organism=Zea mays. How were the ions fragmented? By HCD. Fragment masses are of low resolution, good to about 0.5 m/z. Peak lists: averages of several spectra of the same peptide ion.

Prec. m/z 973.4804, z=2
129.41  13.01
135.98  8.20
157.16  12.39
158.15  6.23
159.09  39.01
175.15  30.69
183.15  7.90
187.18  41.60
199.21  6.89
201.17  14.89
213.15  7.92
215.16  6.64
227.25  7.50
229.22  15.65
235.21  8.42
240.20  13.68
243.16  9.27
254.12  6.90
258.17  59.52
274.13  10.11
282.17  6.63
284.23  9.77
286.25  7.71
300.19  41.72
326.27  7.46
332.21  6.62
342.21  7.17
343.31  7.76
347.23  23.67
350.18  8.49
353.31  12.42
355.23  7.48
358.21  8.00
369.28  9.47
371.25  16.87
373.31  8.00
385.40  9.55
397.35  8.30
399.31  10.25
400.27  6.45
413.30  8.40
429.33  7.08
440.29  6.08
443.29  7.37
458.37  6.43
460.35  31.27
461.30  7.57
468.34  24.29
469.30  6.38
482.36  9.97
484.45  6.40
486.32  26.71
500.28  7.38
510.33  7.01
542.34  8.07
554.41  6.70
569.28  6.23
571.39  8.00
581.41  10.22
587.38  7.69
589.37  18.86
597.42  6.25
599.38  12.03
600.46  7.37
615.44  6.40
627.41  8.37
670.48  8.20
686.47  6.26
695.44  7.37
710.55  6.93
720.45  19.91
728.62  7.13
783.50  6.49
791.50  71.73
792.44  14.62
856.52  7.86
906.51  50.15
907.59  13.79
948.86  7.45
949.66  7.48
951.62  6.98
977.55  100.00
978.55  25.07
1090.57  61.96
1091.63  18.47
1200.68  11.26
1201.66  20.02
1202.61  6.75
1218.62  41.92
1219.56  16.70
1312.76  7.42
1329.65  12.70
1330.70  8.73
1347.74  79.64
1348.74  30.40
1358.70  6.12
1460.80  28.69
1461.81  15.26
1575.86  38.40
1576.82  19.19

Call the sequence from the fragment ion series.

The precursor, m/z 973.4804 with charge state 2+, has neutral mass 1944.946 Da.

y series, C-terminal residue first, counted from water plus a proton (19.018):
y1 175.15: +156.13 = R
y3 347.23: +172.08 = a gap (could be A + T, or D + G, in either order)
y4 460.35: +113.12 = L/I
y5 589.37: +129.02 = E
y6 720.45: +131.08 = M
y7 791.50: +71.05 = A
y8 906.51: +115.01 = D
y9 977.55: +71.04 = A
y10 1090.57: +113.02 = L/I
y11 1218.62: +128.05 = K/Q
y12 1347.74: +129.12 = E
y13 1460.80: +113.06 = L/I
y14 1575.86: +115.06 = D
Final y -> MH+: 370.09 = a stretch of undetermined residues

b ions read from the N-terminal end; the starting point is a proton (1.007):
b(n) 187.18: +186.17 = a gap (could be W, or A + D, or E + G, or S + V, in either order)
b(n) 258.17: +70.99 = A
b(n) 371.25: +113.08 = L/I
b(n) 486.32: +115.07 = D
b(n) 599.38: +113.06 = L/I
b(n) 856.52: +257.14 = a gap (could be A + W, or E + K/Q, or R + T, in either order)

Partial sequence: <186.17>ALDLE(K/Q)LADAMEL<172.08>R. L is written for L/I.

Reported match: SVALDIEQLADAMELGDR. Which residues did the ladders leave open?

SV accounts for the 186.17 gap (calc. 186.100).
GD accounts for the 172.08 gap (calc. 172.048).
Its calculated mass is 1944.946 Da, and the precursor gives 1944.946.

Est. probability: 99%
Marked peaks:
- 175.15: y1 +R
- 347.23: y3 +GD
- 460.35: y4 +L
- 589.37: y5 +E
- 720.45: y6 +M
- 791.50: y7 +A
- 906.51: y8 +D
- 977.55: y9 +A
- 1090.57: y10 +L
- 1218.62: y11 +Q
- 1347.74: y12 +E
- 1460.80: y13 +I
- 1575.86: y14 +D
- 187.18: b2 +SV
- 258.17: b3 +A
- 371.25: b4 +L
- 486.32: b5 +D
- 599.38: b6 +I
- 856.52: b8 +EQ
- 157.16: y1-H2O
- 443.29: y4-NH3
- 1200.68: y11-H2O
- 1201.66: y11-NH3
- 1329.65: y12-H2O
- 240.20: b3-H2O
- 353.31: b4-H2O
- 468.34: b5-H2O
- 581.41: b6-H2O
- 710.55: b7-H2O
- 951.62: b9-H2O
- 159.09: a2
- 343.31: a4
- 458.37: a5
- 461.30: y4 isotope
- 792.44: y7 isotope
- 907.59: y8 isotope
- 978.55: y9 isotope
- 1091.63: y10 isotope
- 1202.61: y11-NH3 isotope
- 1219.56: y11 isotope
- 1348.74: y12 isotope
- 1461.81: y13 isotope
- 1576.82: y14 isotope